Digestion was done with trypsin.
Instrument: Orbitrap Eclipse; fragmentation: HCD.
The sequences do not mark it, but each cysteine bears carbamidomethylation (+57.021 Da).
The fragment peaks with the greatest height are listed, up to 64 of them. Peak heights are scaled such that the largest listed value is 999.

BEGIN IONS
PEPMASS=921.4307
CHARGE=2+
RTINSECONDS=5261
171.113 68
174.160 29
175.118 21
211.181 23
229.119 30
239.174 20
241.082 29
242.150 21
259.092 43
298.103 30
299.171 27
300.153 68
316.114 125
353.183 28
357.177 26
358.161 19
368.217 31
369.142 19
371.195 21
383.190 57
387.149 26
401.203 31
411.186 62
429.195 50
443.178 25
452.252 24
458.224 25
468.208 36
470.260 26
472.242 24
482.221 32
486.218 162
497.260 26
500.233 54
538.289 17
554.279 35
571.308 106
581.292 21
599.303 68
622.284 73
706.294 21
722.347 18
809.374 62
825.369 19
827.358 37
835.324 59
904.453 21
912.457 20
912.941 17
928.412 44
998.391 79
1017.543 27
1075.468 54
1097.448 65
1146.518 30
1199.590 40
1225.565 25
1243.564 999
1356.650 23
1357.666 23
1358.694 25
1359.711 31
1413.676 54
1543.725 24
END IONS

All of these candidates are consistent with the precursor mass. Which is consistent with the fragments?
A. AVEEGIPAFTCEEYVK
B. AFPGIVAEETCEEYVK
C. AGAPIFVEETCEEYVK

Chosen: A (AVEEGIPAFTCEEYVK).

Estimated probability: 99%
Fragment annotation: {"171.113": "b2", "229.119": "int(VE)", "241.082": "int(EE-H2O)", "259.092": "int(EE)", "298.103": "int(EEG-H2O)", "300.153": "b3", "316.114": "int(EEG)", "358.161": "int(VEE)", "401.203": "a4", "411.186": "b4-H2O", "429.195": "b4", "458.224": "a5", "468.208": "b5-H2O", "486.218": "b5", "538.289": "y4", "571.308": "a6", "581.292": "b6-H2O", "599.303": "b6", "622.284": "y10^2+", "827.358": "y6", "928.412": "y7", "1075.468": "y8", "1146.518": "y9", "1225.565": "y10-H2O", "1243.564": "y10", "1356.650": "y11", "1413.676": "y12"}